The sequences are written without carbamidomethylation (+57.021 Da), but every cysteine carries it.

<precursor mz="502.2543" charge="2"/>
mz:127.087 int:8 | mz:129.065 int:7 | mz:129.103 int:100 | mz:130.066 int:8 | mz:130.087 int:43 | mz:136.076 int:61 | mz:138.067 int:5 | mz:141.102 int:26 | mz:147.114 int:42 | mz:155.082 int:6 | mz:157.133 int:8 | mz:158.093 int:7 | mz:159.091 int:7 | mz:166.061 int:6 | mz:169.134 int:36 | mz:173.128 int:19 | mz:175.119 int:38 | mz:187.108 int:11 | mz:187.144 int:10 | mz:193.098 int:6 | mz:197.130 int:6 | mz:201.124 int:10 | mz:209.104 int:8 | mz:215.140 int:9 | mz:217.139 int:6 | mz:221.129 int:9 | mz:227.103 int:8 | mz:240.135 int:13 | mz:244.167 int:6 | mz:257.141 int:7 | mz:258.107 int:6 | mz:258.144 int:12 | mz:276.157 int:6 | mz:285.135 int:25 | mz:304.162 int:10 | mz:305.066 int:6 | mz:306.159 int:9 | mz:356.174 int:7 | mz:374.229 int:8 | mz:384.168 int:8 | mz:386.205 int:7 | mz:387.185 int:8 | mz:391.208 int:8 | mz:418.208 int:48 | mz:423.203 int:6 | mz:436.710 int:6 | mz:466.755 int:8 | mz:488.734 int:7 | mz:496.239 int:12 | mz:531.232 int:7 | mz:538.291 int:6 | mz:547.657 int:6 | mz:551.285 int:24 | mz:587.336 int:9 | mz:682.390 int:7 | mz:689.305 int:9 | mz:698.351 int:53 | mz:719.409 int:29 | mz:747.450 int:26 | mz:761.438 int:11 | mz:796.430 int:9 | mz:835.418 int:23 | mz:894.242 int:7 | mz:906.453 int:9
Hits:
1. PAHFFQEK, probability 99%
Formula: C48H66N12O12
Monoisotopic mass: 1002.4923 Da
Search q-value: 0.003
Protein match: Lengsin (LGSN, Q5TDP6)
Position in protein: 105-112
Observed mass: 1002.494 Da
Specificity: one end was not made by the enzyme
Residues the ladder does not order: F5-Q6
What each peak is:
y1	147.114
y2	276.157
y4	551.285
y5	698.351
y6	835.418
y6^2	418.208
y7	906.453
b3	306.159
y1-18	129.103
y1-17	130.087
y2-18	258.144
y3-18	386.205
y3-17	387.185
b6-17^2	356.174
a2	141.102
int FFQ	423.203

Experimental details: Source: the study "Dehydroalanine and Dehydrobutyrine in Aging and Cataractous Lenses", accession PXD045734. Source species: Homo sapiens. Sample conditions: material: lens fiber cells; extract: urea-insoluble fraction. The proteins had been digested by trypsin. Recorded with HCD fragmentation (instrument: Q Exactive).